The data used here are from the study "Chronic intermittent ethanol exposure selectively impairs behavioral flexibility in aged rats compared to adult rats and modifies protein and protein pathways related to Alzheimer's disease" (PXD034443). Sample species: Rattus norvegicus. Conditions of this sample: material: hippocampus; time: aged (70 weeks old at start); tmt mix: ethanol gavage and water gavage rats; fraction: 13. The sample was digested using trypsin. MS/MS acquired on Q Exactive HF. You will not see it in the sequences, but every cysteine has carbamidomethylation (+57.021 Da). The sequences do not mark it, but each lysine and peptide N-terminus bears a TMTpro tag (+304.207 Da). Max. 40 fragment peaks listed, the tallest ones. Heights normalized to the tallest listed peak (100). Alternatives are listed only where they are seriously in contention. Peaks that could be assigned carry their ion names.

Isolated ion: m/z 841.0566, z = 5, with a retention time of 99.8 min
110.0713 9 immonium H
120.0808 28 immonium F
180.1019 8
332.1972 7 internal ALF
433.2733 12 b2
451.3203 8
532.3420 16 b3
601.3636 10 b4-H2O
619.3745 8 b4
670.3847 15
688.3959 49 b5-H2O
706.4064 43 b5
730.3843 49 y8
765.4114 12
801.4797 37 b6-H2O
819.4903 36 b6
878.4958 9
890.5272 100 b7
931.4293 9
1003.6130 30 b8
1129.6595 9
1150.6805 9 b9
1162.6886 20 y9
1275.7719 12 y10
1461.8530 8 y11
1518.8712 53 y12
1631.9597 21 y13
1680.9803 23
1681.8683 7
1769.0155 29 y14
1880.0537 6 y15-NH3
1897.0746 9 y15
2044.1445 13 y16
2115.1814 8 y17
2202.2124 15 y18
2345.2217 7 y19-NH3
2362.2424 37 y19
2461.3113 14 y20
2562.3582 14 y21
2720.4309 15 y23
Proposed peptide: GAVSSLALFALM[Oxidation]GTTVCSAFQHLGWIKPGLGSGSR (high)
PTMs: oxidation on M12; Precursor error: -0.2 ppm; Explained intensity: 88%; Observed mass: 4200.247 Da